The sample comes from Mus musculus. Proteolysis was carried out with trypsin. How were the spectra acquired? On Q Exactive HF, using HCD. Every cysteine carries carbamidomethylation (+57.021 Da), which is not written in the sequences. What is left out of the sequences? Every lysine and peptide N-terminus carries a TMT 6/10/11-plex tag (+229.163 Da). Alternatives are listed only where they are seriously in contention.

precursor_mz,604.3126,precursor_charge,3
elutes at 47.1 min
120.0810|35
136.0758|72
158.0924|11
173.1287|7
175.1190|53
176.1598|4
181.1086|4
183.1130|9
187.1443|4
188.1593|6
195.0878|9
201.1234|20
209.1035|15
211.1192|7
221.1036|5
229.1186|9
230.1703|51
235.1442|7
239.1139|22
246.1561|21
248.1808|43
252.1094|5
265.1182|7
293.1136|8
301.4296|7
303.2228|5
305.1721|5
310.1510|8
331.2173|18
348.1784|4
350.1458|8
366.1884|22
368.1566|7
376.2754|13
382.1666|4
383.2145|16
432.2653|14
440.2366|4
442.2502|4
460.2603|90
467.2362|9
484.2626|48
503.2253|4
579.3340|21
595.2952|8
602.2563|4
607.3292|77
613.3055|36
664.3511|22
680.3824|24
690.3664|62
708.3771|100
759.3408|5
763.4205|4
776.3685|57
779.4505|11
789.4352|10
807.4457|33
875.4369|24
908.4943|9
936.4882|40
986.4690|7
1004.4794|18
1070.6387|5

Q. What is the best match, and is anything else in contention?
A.
- TEFTVEVYETHAR (prob. 0.99)

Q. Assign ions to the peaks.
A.
y1	175.1190
y2	246.1561
y3	383.2145
y4	484.2626
y5	613.3055
y6	776.3685
y7	875.4369
y8	1004.4794
b1	331.2173
b2	460.2603
b3	607.3292
b4	708.3771
b5	807.4457
b6	936.4882
y1-NH3	158.0924
y3-NH3	366.1884
y4-NH3	467.2362
y5-H2O	595.2952
y6-NH3	759.3408
y8-H2O	986.4690
b2-H2O	442.2502
b4-H2O	690.3664
b5-H2O	789.4352
a1	303.2228
a2	432.2653
a3	579.3340
a4	680.3824
a5	779.4505
a6	908.4943
internal TV-CO	173.1287
internal HA-CO	181.1086
internal TV-H2O	183.1130
internal TV	201.1234
internal HA	209.1035
internal TH-CO	211.1192
internal TH-H2O	221.1036
internal VE	229.1186
internal TH	239.1139
internal YE-CO	265.1182
internal YE	293.1136
internal THA	310.1510
internal ETH-H2O	350.1458
internal ETH	368.1566
imm(F)	120.0810
imm(Y)	136.0758
intact tag	230.1703

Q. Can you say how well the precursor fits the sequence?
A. A theoretical m/z of 604.3106 puts the error at +3.3 ppm.

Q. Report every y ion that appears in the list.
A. y1, y2, y3, y4, y5, y6, y7 and y8.

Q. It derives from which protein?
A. Leukocyte receptor cluster member 8 homolog (Leng8, Q8CBY3), residues 618 to 630.